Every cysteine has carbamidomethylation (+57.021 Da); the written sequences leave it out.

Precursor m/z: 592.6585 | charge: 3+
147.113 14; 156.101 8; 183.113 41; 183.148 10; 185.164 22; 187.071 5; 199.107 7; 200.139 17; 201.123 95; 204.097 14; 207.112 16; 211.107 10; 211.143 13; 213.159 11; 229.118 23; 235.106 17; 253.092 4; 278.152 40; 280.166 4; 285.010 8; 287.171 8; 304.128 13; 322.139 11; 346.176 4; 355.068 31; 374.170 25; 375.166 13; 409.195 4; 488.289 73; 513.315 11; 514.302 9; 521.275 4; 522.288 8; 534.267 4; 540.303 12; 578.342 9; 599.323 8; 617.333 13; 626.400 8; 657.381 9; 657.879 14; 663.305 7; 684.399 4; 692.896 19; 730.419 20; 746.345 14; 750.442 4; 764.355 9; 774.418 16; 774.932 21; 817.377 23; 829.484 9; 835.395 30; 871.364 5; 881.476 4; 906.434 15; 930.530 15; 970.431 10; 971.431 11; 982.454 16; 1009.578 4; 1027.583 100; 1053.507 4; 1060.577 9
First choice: EVYASAKPTVLEPIMK (90%); EVYSAAKPTVLEPIMK (10%)
Another sequence also explains some of the peaks.
Chemical formula: C81H134N18O24S; Monoisotopic mass: 1774.9539 Da; Precursor error: -0.1 ppm; Bonds covered: 12 of 15; Taxon: Bdellovibrio bacteriovorus; Neutral mass: 1774.954 Da; Residues whose order the peaks leave open: E1-V2, S5-A6, P13-I14
Matched peaks, assuming the first:
147.113 14 = y1; 156.101 8 = n/a; 183.113 41 = n/a; 183.148 10 = int. PI-CO; 185.164 22 = int. VL-CO; 187.071 5 = n/a; 199.107 7 = int. PT; 200.139 17 = int. AK; 201.123 95 = a2; 204.097 14 = n/a; 207.112 16 = int. YA-CO; 211.107 10 = b2-H2O; 211.143 13 = int. PI; 213.159 11 = int. VL; 229.118 23 = b2; 235.106 17 = int. YA; 253.092 4 = n/a; 278.152 40 = y2; 280.166 4 = n/a; 285.010 8 = n/a; 287.171 8 = int. SAK; 304.128 13 = int. YAS-H2O; 322.139 11 = int. YAS; 346.176 4 = n/a; 355.068 31 = n/a; 374.170 25 = b3-H2O; 375.166 13 = n/a; 409.195 4 = n/a; 488.289 73 = y4; 513.315 11 = n/a; 514.302 9 = n/a; 521.275 4 = n/a; 522.288 8 = n/a; 534.267 4 = n/a; 540.303 12 = int. PTVLE; 578.342 9 = y10 2+; 599.323 8 = y5-H2O; 617.333 13 = y5; 626.400 8 = n/a; 657.381 9 = y12 2+; 657.879 14 = y12 2+ isotope; 663.305 7 = n/a; 684.399 4 = n/a; 692.896 19 = y13 2+; 730.419 20 = y6; 746.345 14 = n/a; 750.442 4 = n/a; 764.355 9 = n/a; 774.418 16 = n/a; 774.932 21 = n/a; 817.377 23 = n/a; 829.484 9 = y7; 835.395 30 = n/a; 871.364 5 = n/a; 881.476 4 = n/a; 906.434 15 = n/a; 930.530 15 = y8; 970.431 10 = n/a; 971.431 11 = n/a; 982.454 16 = n/a; 1009.578 4 = y9-H2O; 1027.583 100 = y9; 1053.507 4 = n/a; 1060.577 9 = n/a

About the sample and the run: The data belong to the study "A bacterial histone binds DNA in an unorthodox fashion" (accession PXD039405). Sample details: organism: Bdellovibrio bacteriovorus; material: cells; extract: whole cell extract; method: Q Exactive, HCD, 120 min gradient. Digested with trypsin. Dissociation method: HCD.